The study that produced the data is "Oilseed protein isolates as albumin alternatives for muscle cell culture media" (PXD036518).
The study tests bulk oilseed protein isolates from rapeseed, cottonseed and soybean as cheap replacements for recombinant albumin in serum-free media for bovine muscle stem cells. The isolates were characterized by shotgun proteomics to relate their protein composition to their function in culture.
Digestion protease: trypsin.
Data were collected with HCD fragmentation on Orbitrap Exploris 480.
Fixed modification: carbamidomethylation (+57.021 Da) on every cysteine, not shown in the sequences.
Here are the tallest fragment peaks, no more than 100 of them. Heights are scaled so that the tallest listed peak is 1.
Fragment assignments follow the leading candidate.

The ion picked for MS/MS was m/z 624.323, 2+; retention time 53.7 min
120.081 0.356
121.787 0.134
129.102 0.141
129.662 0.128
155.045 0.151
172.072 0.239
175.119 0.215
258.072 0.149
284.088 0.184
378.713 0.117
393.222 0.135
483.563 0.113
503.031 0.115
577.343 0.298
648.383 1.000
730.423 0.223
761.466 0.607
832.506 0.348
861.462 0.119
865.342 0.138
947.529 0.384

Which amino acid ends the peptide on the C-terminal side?
R (arginine).

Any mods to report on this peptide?
No.

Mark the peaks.
- y1, 175.119
- y3, 393.222
- y5, 577.343
- y6, 648.383
- y7, 761.466
- y8, 832.506
- y9, 947.529
- b2, 172.072
- b2-17, 155.045
- b3-17, 284.088
- imm F, 120.081

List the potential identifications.
GNEDAIAALAFR
P(correct): 99%